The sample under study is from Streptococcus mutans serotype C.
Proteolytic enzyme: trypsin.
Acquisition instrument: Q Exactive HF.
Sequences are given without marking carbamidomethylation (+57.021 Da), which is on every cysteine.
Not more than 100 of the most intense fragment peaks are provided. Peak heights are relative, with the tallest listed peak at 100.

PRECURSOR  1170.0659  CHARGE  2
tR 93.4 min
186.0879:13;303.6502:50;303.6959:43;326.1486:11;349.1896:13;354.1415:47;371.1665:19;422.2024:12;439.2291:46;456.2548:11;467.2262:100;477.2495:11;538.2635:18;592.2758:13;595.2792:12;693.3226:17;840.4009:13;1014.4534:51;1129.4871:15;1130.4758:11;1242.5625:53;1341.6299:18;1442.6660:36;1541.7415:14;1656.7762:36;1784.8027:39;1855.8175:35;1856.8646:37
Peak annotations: b2 (186.0879) | y3 (349.1896) | b4-NH3 (354.1415) | b4 (371.1665) | b5-NH3 (467.2262) | y4 (477.2495) | b6-NH3 (538.2635) | y5 (592.2758) | b7-NH3 (595.2792) | y6 (693.3226) | y7 (840.4009) | y9 (1014.4534) | y10 (1129.4871) | y11 (1242.5625) | y12 (1341.6299) | y13 (1442.6660) | y14 (1541.7415) | y15 (1656.7762)
Interpretation: QGANIAGADVTVLDSSFTDQAMK 99%
Mods: none
Theoretical neutral mass: 2338.1111 Da
Mass error: +2.6 ppm
Backbone bonds with an ion: 14 of 22
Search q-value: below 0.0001
Organism: Streptococcus mutans
Neutral mass: 2338.117 Da